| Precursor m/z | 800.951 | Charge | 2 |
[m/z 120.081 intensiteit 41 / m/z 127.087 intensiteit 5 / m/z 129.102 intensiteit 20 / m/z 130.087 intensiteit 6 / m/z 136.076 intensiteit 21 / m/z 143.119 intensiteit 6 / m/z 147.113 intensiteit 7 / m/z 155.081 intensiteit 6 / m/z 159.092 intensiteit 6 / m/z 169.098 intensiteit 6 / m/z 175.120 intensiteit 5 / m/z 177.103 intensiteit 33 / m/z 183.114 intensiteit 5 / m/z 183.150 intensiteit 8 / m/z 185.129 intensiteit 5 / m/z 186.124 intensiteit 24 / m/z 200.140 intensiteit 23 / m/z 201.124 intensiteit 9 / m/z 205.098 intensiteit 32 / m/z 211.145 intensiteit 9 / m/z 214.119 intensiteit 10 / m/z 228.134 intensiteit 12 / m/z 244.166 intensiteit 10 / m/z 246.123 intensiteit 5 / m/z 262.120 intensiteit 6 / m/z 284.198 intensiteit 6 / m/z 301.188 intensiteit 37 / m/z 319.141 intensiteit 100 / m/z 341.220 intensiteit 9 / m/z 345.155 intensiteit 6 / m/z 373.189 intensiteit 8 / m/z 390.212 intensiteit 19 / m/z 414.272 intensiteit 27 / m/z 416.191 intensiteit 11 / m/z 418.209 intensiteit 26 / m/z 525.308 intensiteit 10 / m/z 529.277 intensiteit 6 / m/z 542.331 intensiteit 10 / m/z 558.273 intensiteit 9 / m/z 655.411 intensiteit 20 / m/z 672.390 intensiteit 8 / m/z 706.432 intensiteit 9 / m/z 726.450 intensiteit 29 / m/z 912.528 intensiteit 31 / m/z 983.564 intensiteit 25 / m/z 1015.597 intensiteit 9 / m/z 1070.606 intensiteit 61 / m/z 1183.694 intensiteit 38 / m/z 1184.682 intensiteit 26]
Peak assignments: 147.11 y1 +K, 244.17 y2 +P, 301.19 y3 +G, 414.27 y4 +L, 542.33 y5 +Q, 655.41 y6 +L, 726.45 y7 +A, 912.53 y8 +W, 983.56 y9 +A, 1070.61 y10 +S, 1183.69 y11 +I, 205.10 b2 +GF, 319.14 b3 +N, 418.21 b4 +V, 129.10 y1-18, 130.09 y1-17, 525.31 y5-17, 177.10 a2, 390.21 a4, 127.09 int(GP-28), 155.08 int(GP), 183.11 int(IS-18), 185.13 int(AL), 186.12 int(NV-28), 201.12 int(IS), 214.12 int(NV), 262.12 int(FN), 345.16 int(SAW), 416.19 int(SAWA), 120.08 F immonium, 159.09 W immonium
Suggested sequence: GFNVISAWALQLGPK
Certainty: confident, 99%
Lower-ranked matches: none
Explained intensity: 78%
Backbone bonds with an ion: 13 of 14
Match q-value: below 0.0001
Protein match: Metalloreductase STEAP2 (Steap2, Q8BWB6)
Protein positions: 144-158
Species: Mus musculus
Measured neutral mass: 1599.887 Da
Order not fixed by the main ion series: G1-F2

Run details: The sample material stems from Mus musculus. Protease: trypsin. MS used: Q Exactive.